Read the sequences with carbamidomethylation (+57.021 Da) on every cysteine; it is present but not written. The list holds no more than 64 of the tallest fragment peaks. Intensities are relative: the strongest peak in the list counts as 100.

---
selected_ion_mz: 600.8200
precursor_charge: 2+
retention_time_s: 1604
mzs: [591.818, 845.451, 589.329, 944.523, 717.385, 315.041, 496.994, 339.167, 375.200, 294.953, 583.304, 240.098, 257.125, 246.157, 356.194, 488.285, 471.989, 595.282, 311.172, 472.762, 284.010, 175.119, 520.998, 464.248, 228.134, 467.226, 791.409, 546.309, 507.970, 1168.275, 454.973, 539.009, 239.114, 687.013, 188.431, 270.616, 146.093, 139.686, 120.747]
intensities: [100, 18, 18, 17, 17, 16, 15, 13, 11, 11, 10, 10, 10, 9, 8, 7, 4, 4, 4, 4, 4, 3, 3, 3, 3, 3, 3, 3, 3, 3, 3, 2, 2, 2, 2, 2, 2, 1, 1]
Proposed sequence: QQVQQTLEAR
Certainty: secure
Could also be: -
Mass error: -0.3 ppm
Cleavages seen: 8 of 9
Species: Homo sapiens
Precursor neutral mass: 1199.625 Da
Labelled peaks: {"precursor-18^2": 591.818, "y7": 845.451, "y5": 589.329, "y8": 944.523, "y6": 717.385, "b3-17": 339.167, "y3": 375.200, "b2-17": 240.098, "b2": 257.125, "y2": 246.157, "b3": 356.194, "y4": 488.285, "b5-17": 595.282, "y8^2": 472.762, "y1": 175.119, "y8-17^2": 464.248, "internal-QV": 228.134, "b4-17": 467.226, "b2-18": 239.114}

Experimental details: Derived from Homo sapiens. Fragmentation was done with HCD.